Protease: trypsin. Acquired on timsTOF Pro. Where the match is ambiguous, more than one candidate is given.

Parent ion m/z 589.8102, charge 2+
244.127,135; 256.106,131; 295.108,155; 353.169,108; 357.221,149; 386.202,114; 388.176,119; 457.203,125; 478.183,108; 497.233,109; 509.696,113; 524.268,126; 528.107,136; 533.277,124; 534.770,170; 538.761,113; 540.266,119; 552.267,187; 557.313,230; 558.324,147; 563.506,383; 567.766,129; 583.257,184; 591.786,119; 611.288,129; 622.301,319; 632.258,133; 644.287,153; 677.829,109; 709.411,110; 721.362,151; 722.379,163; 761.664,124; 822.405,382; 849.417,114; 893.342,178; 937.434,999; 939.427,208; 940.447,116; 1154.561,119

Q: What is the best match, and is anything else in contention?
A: LKDTVIC(cam)AMK [99%]

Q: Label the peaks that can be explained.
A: 937.43 = y8 | 822.41 = y7 | 622.30 = y5 | 557.31 = b5 | 721.36 = y6 | 524.27 = y9-H2O²⁺ | 533.28 = y9²⁺

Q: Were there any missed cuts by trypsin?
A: 1 altogether: after K2.

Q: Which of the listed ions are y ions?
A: y5, y6, y7, y8 and y9.

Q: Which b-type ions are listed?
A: b5.

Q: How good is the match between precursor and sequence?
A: Since the calculated m/z is 589.8172, the error works out to -11.9 ppm.